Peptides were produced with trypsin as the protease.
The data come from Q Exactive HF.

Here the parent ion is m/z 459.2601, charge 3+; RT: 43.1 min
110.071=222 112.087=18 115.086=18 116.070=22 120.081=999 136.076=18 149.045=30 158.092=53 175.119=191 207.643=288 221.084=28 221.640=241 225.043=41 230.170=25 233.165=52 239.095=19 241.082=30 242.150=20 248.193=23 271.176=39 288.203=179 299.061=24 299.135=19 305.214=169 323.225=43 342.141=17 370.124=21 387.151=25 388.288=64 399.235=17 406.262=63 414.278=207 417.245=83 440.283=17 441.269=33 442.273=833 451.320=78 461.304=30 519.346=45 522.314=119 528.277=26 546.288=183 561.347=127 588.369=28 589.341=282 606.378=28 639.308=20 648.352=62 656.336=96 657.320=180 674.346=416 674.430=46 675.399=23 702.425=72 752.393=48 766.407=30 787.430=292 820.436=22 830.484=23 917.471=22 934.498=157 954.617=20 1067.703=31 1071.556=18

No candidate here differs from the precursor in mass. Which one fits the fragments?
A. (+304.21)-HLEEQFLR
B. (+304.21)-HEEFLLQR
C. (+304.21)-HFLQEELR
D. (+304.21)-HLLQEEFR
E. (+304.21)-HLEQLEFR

C ((+304.21)-HFLQEELR). Matches (b and y ions) = 5 for A, 4 for B, 12 for C, 4 for D and 4 for E.

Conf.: 99%
Peak annotations: immonium H = 110.071 | immonium R-NH3 = 112.087 | immonium F = 120.081 | y1-NH3 = 158.092 | y1 = 175.119 | b1++ = 221.640 | LQ internal = 242.150 | y2-NH3 = 271.176 | y2 = 288.203 | whole tag = 305.214 | QEE internal = 387.151 | y3-H2O = 399.235 | a1 = 414.278 | y3 = 417.245 | b1 = 442.273 | y4-H2O = 528.277 | y4 = 546.288 | a2 = 561.347 | b2 = 589.341 | y5-H2O = 656.336 | y5-NH3 = 657.320 | y5 = 674.346 | a3 = 674.430 | b3 = 702.425 | y6 = 787.430 | b4 = 830.484 | y7-NH3 = 917.471 | y7 = 934.498